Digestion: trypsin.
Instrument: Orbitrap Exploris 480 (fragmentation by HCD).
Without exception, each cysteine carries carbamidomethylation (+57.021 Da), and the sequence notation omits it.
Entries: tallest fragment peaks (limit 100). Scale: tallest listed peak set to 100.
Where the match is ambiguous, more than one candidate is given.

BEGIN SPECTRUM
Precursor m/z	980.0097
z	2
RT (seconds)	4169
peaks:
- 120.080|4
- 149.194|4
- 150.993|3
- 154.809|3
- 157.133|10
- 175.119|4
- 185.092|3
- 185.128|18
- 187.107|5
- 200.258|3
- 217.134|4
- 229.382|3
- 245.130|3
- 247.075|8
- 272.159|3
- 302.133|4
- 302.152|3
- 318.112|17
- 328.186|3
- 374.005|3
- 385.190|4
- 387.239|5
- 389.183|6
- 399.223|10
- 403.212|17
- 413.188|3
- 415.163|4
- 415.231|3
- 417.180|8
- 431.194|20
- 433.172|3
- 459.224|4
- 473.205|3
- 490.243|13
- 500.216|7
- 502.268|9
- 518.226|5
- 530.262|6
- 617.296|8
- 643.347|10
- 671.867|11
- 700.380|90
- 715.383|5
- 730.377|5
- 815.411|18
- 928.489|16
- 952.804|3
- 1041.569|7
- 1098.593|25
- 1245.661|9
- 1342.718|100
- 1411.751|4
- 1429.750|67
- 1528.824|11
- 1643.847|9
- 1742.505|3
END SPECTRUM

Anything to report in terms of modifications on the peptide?
No, there is none to report.

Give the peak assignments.
1342.72: y12 | 700.38: y6 | 1429.75: y13 | 1098.59: y10 | 431.19: b4 | 815.41: y7 | 185.13: b2 | 403.21: y3 | 318.11: int(AMD) | 928.49: y8 | 490.24: y4 | 671.87: y12²⁺ | 1528.82: y14 | 399.22: int(GLLD) | 157.13: a2 | 643.35: int(PFGLLD) | 502.27: a5 | 1643.85: y15 | 1245.66: y11 | 247.08: int(MD) | 417.18: int(AMDV) | 617.30: b6 | 1041.57: y9 | 530.26: b5 | 389.18: int(SPFG) | 187.11: int(VS) | 715.38: y13²⁺ | 217.13: int(PF-CO) | 1411.75: y13-H2O | 120.08: imm(F) | 302.13: int(DVS) | 175.12: y1 | 302.15: int(PFG) | 245.13: int(PF) | 433.17: int(MDVS) | 185.09: int(SP) | 413.19: b4-H2O | 415.23: int(PFGL)

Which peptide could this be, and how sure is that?
1) LAMDVSPFGLLDPLSPMR (confidence 0.99)

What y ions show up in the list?
y1, y3, y4, y6, y7, y8, y9, y10, y11, y12, y13, y14 and y15.

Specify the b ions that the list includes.
b2, b4, b5 and b6.